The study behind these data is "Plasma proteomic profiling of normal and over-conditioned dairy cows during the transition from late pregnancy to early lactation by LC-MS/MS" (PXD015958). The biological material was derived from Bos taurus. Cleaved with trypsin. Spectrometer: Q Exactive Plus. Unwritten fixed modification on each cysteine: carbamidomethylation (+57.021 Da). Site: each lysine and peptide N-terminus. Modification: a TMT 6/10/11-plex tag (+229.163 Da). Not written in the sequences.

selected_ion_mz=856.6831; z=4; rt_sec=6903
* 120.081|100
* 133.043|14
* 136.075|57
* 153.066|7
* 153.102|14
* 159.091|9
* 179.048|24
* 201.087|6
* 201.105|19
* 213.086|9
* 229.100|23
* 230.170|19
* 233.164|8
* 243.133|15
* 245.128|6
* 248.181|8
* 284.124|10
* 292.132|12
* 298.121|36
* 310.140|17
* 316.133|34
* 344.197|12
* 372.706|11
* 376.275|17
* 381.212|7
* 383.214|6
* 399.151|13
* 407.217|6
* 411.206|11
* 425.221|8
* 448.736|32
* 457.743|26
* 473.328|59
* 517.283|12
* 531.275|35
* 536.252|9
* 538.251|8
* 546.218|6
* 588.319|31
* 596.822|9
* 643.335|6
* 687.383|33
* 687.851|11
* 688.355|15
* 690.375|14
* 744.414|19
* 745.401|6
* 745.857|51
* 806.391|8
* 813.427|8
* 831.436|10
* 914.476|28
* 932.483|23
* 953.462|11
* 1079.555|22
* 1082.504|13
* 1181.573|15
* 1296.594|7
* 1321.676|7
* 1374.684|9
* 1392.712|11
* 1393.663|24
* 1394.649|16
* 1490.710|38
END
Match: GTEAVGSTFLEAIPMSLPPDVEFNRPFLC
P(correct): 99%
Modified residues: only the fixed ones
Calculated monoisotopic mass: 3422.7093 Da
Precursor error: -1.8 ppm
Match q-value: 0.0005
Protein's organism: Bos taurus
Measured neutral mass: 3422.703 Da
Peak assignments:
  179.048 y1 +C
  292.132 y2 +L
  536.252 y4 +PF
  806.391 y6 +NR
  953.462 y7 +F
  1082.504 y8 +E
  1181.573 y9 +V
  1296.594 y10 +D
  1393.663 y11 +P
  1490.710 y12 +P
  745.857 y12++
  517.283 b3 +GTE
  588.319 b4 +A
  687.383 b5 +V
  744.414 b6 +G
  831.436 b7 +S
  932.483 b8 +T
  1079.555 b9 +F
  1321.676 b11 +LE
  1392.712 b12 +A
  813.427 b7-H2O
  914.476 b8-H2O
  1374.684 b12-H2O
  201.087 int. EA
  201.105 int. PM-CO
  213.086 int. PD
  229.100 int. PM
  243.133 int. LE
  245.128 int. PF
  298.121 int. PMS-H2O
  310.140 int. PPD
  316.133 int. PMS
  538.251 int. PPDVE
  120.081 F immonium
  133.043 C(cam) immonium
  230.170 cleaved tag